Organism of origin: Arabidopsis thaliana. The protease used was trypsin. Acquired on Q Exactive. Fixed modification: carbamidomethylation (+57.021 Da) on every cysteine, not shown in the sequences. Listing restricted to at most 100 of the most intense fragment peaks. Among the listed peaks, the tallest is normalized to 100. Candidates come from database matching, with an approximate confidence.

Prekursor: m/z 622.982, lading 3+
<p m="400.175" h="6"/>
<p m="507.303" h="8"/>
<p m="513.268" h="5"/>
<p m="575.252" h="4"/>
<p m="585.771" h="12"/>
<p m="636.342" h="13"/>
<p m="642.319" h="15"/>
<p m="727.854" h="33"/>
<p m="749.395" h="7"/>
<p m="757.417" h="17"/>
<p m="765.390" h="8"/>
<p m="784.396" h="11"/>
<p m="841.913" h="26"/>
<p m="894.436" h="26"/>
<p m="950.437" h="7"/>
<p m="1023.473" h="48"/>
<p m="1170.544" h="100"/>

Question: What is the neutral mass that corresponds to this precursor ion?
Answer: 1865.924 Da = 3 × (m/z − 1.00728).

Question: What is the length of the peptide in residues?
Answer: It contains 16 residues.

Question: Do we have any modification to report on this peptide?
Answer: No, nothing to report.

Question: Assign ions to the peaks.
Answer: y4 at 507.303; y9(2+) at 585.771; y5 at 636.342; y10(2+) at 642.319; y12(2+) at 727.854; y6 at 765.390; y13(2+) at 784.396; y14(2+) at 841.913; y7 at 894.436; y8 at 1023.473; y9 at 1170.544

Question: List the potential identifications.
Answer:
  ALDLGNLFEEEEGFKR, almost certain